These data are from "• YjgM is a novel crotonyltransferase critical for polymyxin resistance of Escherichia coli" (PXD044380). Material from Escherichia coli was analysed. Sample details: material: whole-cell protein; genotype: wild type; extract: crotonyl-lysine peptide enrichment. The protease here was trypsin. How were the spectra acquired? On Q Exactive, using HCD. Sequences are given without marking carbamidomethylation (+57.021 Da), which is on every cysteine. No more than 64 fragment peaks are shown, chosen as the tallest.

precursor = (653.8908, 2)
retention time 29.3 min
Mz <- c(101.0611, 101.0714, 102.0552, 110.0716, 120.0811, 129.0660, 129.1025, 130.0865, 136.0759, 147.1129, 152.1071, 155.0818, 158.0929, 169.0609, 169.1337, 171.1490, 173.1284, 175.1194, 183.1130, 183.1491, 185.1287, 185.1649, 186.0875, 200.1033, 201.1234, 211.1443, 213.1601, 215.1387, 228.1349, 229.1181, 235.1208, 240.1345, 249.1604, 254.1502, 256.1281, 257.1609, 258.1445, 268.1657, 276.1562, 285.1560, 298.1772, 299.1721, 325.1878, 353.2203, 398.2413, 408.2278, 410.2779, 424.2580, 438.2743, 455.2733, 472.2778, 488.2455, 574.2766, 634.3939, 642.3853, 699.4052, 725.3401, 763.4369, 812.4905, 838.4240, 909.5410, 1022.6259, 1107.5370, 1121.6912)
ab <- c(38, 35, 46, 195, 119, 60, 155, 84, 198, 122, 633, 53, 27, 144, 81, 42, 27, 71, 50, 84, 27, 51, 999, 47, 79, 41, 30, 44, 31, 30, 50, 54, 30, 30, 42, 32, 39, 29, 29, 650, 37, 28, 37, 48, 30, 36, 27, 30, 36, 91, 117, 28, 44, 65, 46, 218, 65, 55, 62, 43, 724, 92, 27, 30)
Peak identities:
147.1129  y1 +K
276.1562  y2 +E
472.2778  y3 +K[+68.0262]
642.3853  y5 +GL
699.4052  y6 +G
812.4905  y7 +I
909.5410  y8 +P
455.2733  y8 2+
1022.6259  y9 +L
1121.6912  y10 +V
186.0875  b2 +GQ
285.1560  b3 +V
398.2413  b4 +L
129.1025  y1-H2O
130.0865  y1-NH3
258.1445  y2-H2O
169.0609  b2-NH3
158.0929  a2
257.1609  a3
183.1491  internal LP-CO
185.1649  internal VL-CO
211.1443  internal LP
213.1601  internal VL
228.1349  internal QV
268.1657  internal PIG
325.1878  internal PIGG
424.2580  internal GGLK[+68.0262]
438.2743  internal QVLP
634.3939  internal PIGGLK[+68.0262]
101.0714  immonium Q
102.0552  immonium E
Ranked matches:
* GQVLPIGGLK[+68.0262]EK | 99%
Formula: C60H103N15O17
Theoretical neutral mass: 1305.7656 Da
Mass error: +1.1 ppm
Explained intensity: 63%
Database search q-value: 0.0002
Protein's organism: Escherichia coli